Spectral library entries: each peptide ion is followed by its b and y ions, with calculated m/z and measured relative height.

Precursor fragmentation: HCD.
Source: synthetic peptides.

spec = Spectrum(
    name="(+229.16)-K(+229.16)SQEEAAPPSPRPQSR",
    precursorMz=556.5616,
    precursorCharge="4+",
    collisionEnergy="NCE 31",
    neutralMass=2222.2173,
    moz=np.array([175.1190, 401.7630, 466.2843, 487.2623, 511.2805, 530.8056, 566.3242, 582.3176, 601.8427, 646.8389, 683.7092, 711.3602]),
    RelativeIntensity=np.array([222, 111, 222, 222, 111, 444, 333, 111, 1000, 222, 222, 222]),
    annotation=["y_1", "b_3++", "b_4++", "y_4", "y_9++", "b_5++", "b_6++", "y_11++", "b_7++", "y_12++", "b_15+++", "y_13++"]
)

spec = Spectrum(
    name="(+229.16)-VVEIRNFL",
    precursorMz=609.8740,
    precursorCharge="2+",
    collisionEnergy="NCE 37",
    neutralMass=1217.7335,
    moz=np.array([279.1703, 329.2386, 413.7710, 428.3070, 470.7925, 544.3267, 549.3143, 557.3496, 662.3984, 670.4337, 791.4410, 890.5094]),
    RelativeIntensity=np.array([115, 423, 385, 308, 231, 77, 192, 1000, 654, 269, 115, 308]),
    annotation=["y_2", "b_1", "b_5++", "b_2", "b_6++", "b_7++", "y_4", "b_3", "y_5", "b_4", "y_6", "y_7"]
)

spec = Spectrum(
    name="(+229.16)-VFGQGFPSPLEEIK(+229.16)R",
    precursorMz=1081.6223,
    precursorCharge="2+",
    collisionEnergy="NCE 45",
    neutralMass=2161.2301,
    moz=np.array([175.1190, 329.2386, 476.3070, 532.3768, 533.3285, 645.4609, 649.3875, 661.3871, 718.4086, 774.5035, 865.4769, 903.5461, 962.5297, 1016.6302, 1049.5618, 1113.6830, 1200.7150, 1297.7677, 1444.8362, 1501.8575, 1834.0061]),
    RelativeIntensity=np.array([350, 1000, 400, 100, 320, 170, 20, 430, 480, 160, 180, 40, 20, 20, 50, 130, 40, 160, 20, 40, 20]),
    annotation=["y_1", "b_1", "b_2", "y_2", "b_3", "y_3", "y_9++", "b_4", "b_5", "y_4", "b_6", "y_5", "b_7", "y_6", "b_8", "y_7", "y_8", "y_9", "y_10", "y_11", "y_14"]
)

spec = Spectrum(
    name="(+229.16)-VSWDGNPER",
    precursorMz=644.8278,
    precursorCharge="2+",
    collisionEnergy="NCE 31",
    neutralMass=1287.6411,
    moz=np.array([175.1190, 329.2386, 401.2143, 416.2707, 515.2573, 572.2787, 602.3500, 687.3057, 717.3769, 774.3984, 873.3849, 888.4413, 960.4170, 985.4941, 1114.5366]),
    RelativeIntensity=np.array([400, 260, 90, 100, 10, 1000, 50, 50, 770, 90, 70, 410, 370, 10, 210]),
    annotation=["y_1", "b_1", "y_3", "b_2", "y_4", "y_5", "b_3", "y_6", "b_4", "b_5", "y_7", "b_6", "y_8", "b_7", "b_8"]
)

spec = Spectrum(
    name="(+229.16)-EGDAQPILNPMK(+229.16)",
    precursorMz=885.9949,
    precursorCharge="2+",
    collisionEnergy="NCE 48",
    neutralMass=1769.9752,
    moz=np.array([359.2128, 376.2757, 416.2343, 507.3162, 531.2612, 602.2983, 604.3690, 718.4119, 730.3569, 827.4097, 831.4960, 940.4937]),
    RelativeIntensity=np.array([180, 260, 90, 70, 1000, 260, 240, 50, 370, 70, 10, 40]),
    annotation=["b_1", "y_1", "b_2", "y_2", "b_3", "b_4", "y_3", "y_4", "b_5", "b_6", "y_5", "b_7"]
)

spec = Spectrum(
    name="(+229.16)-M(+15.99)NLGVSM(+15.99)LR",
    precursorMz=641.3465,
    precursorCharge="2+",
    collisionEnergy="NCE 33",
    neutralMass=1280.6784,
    moz=np.array([175.1190, 288.2030, 377.2056, 491.2485, 604.3326, 661.3541, 678.3604, 760.4225, 791.4444, 847.4545, 905.4873, 994.4899]),
    RelativeIntensity=np.array([1000, 200, 320, 160, 270, 220, 310, 430, 120, 100, 260, 130]),
    annotation=["y_1", "y_2", "b_1", "b_2", "b_3", "b_4", "y_6", "b_5", "y_7", "b_6", "y_8", "b_7"]
)

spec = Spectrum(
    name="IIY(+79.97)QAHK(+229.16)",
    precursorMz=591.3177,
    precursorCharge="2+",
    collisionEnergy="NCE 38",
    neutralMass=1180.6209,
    moz=np.array([227.1754, 356.7188, 376.2757, 470.2051, 478.2336, 513.3347, 534.7757, 584.3718, 598.2637, 669.3008, 712.4304, 806.3597, 955.4600]),
    RelativeIntensity=np.array([320, 60, 1000, 360, 980, 990, 520, 760, 80, 60, 180, 60, 310]),
    annotation=["b_2", "y_4++", "y_1", "b_3", "y_5++", "y_2", "y_6++", "y_3", "b_4", "b_5", "y_4", "b_6", "y_5"]
)